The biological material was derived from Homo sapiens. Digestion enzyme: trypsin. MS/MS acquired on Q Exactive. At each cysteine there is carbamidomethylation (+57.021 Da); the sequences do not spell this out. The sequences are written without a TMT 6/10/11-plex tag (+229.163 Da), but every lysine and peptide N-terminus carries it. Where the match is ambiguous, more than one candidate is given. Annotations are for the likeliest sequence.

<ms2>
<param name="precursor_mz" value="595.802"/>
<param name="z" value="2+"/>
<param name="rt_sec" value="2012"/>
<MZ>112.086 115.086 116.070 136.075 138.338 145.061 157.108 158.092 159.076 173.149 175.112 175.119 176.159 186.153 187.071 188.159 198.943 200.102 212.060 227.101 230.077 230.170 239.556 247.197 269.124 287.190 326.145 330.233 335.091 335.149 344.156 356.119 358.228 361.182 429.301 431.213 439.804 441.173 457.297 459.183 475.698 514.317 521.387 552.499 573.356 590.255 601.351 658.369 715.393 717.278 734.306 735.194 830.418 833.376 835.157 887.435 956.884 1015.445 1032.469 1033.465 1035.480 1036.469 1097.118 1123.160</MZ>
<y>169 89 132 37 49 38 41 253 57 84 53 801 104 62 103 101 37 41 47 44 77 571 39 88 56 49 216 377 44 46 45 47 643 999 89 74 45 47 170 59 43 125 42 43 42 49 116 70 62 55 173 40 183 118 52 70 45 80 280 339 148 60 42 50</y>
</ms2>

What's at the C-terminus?
It is arginine (R).

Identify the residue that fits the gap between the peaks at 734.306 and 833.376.
The interval measures 99.070 and matches valine (V), residue mass 99.068.

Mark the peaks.
175.119 y1 +R, 361.182 y3 +GE, 590.255 y6 +GGD, 734.306 y8 +GS, 833.376 y9 +V, 358.228 b1 +Q, 457.297 b2 +V, 514.317 b3 +G, 601.351 b4 +S, 658.369 b5 +G, 715.393 b6 +G, 830.418 b7 +D, 887.435 b8 +G, 157.108 y1-H2O, 158.092 y1-NH3, 344.156 y3-NH3, 459.183 y4-NH3, 717.278 y8-NH3, 330.233 a1, 429.301 a2, 573.356 a4, 145.061 internal-GS, 159.076 internal-GE-CO, 187.071 internal-GE, 230.077 internal-GGD, 112.086 Imm-R-NH3, 230.170 tag ion

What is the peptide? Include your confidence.
QVGSGGDGER (secure, 99%)

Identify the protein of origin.
Acyl-CoA-binding domain-containing protein 5 (ACBD5, Q5T8D3), residues 425 to 434.

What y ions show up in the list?
y1, y3, y6, y8 and y9.

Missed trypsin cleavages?
No.

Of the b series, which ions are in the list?
b1, b2, b3, b4, b5, b6, b7 and b8.